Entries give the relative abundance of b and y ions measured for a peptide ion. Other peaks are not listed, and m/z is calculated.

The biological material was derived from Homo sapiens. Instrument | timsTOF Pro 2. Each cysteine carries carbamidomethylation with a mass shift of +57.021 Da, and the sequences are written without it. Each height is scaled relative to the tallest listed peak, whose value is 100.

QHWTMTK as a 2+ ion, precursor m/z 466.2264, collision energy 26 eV
```text
mz 248.160 abund 33 <y2>
mz 379.201 abund 65 <y3>
mz 480.249 abund 55 <y4>
mz 553.252 abund 71 <b4>
mz 666.328 abund 47 <y5>
mz 684.292 abund 99 <b5>
mz 785.340 abund 63 <b6>
mz 803.387 abund 100 <y6>
```

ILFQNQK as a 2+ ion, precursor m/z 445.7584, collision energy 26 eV
```text
mz 227.175 abund 65 <b2>
mz 275.171 abund 58 <y2>
mz 389.214 abund 100 <y3>
mz 517.273 abund 51 <y4>
mz 664.341 abund 63 <y5>
mz 777.425 abund 58 <y6>
```